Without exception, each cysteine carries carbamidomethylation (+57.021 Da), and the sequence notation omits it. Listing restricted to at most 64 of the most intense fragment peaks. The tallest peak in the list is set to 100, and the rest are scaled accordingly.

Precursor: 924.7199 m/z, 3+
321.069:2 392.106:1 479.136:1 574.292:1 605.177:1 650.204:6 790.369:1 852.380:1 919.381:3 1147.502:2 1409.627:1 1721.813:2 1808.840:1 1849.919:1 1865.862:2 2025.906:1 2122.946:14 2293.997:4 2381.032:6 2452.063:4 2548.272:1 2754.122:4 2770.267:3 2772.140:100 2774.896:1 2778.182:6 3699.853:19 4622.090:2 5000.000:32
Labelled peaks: 321.07 [b2], 392.11 [b3], 479.14 [b4], 574.29 [y6], 650.20 [b6], 790.37 [y14++], 852.38 [y8], 1147.50 [y22++], 1409.63 [y12], 1721.81 [y16], 1808.84 [y17], 1865.86 [y18], 2025.91 [y19], 2122.95 [y20], 2294.00 [y22], 2381.03 [y23], 2452.06 [y24], 2772.14 [precursor]
Peptide candidates:
#1 CCASGNPCGSAAGICLHFYDSAPSGR	probable
Molecular formula: C112H170N36O39S4
Calculated mass: 2771.1309 Da
Precursor mass error: +2.5 ppm
Share of listed intensity explained: 67%
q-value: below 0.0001
Precursor neutral mass: 2771.138 Da

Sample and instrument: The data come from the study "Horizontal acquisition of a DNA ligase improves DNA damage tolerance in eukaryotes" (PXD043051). The specimen is from Adineta vaga. Sample details: material: whole animal soluble protein extract. The digest was prepared with trypsin. Analysis was carried out on timsTOF Pro.